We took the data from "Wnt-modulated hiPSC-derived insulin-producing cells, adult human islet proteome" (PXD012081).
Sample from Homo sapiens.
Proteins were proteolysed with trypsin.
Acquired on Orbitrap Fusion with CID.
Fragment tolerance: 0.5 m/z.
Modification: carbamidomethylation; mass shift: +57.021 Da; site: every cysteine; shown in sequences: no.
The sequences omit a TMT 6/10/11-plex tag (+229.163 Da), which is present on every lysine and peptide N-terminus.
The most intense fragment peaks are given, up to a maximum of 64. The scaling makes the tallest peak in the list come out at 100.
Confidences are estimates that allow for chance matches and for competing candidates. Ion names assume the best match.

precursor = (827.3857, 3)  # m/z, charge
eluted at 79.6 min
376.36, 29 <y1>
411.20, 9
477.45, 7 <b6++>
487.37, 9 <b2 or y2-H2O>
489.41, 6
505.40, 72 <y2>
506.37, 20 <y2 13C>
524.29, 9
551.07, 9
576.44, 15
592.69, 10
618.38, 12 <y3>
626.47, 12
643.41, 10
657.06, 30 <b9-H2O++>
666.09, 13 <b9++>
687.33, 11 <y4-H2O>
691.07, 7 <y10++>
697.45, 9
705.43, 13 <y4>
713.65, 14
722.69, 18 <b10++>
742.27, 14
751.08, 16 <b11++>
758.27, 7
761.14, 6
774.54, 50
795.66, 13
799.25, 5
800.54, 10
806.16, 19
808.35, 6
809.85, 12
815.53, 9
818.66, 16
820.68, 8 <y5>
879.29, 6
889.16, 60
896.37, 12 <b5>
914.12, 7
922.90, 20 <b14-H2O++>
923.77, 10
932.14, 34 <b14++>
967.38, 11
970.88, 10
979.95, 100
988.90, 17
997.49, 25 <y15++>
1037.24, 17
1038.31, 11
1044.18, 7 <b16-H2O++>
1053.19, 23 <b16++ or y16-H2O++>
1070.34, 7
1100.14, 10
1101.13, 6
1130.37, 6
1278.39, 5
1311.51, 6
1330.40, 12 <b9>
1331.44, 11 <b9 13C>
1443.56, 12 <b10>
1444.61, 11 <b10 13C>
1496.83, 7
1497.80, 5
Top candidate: QEFM(+15.99)DGM(+15.99)TELGCDSIEK [high, 99%]
Monoisotopic mass: 2479.1323 Da; Matched intensity: 43%; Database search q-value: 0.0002; Protein: DCN1-like protein 1 (DCUN1D1, Q96GG9); Location: 120-136; Organism: Homo sapiens; Measured neutral mass: 2479.135 Da; Stretches of unproven order: Q1-E2, F3-D5, T8-E9